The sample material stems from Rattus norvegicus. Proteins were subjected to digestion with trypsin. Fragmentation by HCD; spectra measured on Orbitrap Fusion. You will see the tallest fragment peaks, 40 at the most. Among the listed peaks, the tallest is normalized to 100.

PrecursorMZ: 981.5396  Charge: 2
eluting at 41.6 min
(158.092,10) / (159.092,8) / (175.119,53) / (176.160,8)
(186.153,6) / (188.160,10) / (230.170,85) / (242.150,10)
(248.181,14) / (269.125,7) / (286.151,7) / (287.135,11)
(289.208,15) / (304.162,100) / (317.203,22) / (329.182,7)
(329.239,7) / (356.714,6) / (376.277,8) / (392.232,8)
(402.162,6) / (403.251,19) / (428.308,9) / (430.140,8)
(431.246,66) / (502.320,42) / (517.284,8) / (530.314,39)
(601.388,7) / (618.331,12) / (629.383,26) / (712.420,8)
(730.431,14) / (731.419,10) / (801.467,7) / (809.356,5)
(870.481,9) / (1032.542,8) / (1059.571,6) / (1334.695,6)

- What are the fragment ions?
  304.162 y2, 230.170 intact tag, 431.246 b2, 175.119 y1, 502.320 a3, 530.314 b3, 629.383 b4, 317.203 b1, 403.251 a2, 289.208 a1, 730.431 b5, 287.135 y2-NH3, 242.150 int IQ, 158.092 y1-NH3, 870.481 b7-H2O, 712.420 b5-H2O, 801.467 b6, 601.388 a4, 286.151 y2-H2O, 329.182 int SIQ, 402.162 y3-NH3

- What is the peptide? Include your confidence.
  [TMT6plex]-SNVVTASTSIQLLDER, firm, 99%